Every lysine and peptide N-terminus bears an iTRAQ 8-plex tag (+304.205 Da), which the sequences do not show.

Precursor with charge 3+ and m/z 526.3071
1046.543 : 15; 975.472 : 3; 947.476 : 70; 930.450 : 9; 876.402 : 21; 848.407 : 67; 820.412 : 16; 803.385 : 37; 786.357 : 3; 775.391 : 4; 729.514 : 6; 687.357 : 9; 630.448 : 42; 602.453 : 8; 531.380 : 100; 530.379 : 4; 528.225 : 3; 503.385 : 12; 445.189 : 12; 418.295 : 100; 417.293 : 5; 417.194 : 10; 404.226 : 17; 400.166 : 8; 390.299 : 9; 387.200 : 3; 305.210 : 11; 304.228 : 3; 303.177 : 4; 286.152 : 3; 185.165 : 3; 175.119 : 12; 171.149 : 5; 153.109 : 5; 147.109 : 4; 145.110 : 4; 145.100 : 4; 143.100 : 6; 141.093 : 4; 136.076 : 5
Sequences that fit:
- LLVHQRMHT(-18.01)R: 35%
- none of these: 65%
Measured neutral mass: 1575.899 Da
Fragment matches: 175.119 (y1) | 947.476 (y7) | 1046.543 (y8) | 418.295 (b1) | 531.380 (b2) | 630.448 (b3) | 930.450 (y7-17) | 390.299 (a1) | 503.385 (a2) | 602.453 (a3) | 305.210 (whole tag)

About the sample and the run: The material is from Homo sapiens. The sample: material: wound scraping; clinical group: neuropathic diabetic foot ulcer. enzyme=trypsin. Run on Q Exactive. Multiply charged fragments may be listed at their singly charged m/z, since the data were charge-deconvoluted.